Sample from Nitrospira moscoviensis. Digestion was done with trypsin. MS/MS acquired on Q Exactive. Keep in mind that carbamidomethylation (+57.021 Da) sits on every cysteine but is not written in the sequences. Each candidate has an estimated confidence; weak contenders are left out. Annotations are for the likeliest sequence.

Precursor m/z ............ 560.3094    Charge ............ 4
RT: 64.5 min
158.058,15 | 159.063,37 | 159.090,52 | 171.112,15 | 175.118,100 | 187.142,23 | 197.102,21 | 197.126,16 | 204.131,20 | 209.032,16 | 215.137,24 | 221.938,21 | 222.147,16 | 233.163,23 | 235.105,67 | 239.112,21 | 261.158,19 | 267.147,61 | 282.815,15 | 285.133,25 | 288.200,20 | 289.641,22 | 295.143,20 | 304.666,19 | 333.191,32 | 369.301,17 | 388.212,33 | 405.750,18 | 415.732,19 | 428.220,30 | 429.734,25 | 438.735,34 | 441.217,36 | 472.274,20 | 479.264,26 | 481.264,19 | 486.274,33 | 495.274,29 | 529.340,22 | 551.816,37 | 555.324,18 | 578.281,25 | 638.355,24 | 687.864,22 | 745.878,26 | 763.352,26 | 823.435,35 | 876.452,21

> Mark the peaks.
175.12 y1 | 197.10 b2-NH3 | 289.64 y4 2+ | 388.21 b7 2+ | 429.73 b8-H2O 2+ | 438.74 b8 2+ | 441.22 y3 | 486.27 b9-H2O 2+ | 495.27 b9 2+ | 551.82 b10 2+ | 578.28 y4 | 638.36 b6 | 763.35 y6 | 876.45 b8

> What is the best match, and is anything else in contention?
1. GRPIVDHTLLFLLNAHHER [confident, 99%]

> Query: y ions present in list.
y1, y3, y4 and y6.

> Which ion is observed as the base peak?
The peak at m/z 175.118 is the ion y1, which here means the last residue (R), charge 1+.

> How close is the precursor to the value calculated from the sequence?
The error is -4.3 ppm relative to the theoretical m/z of 560.3118.

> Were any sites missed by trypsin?
Count: 0.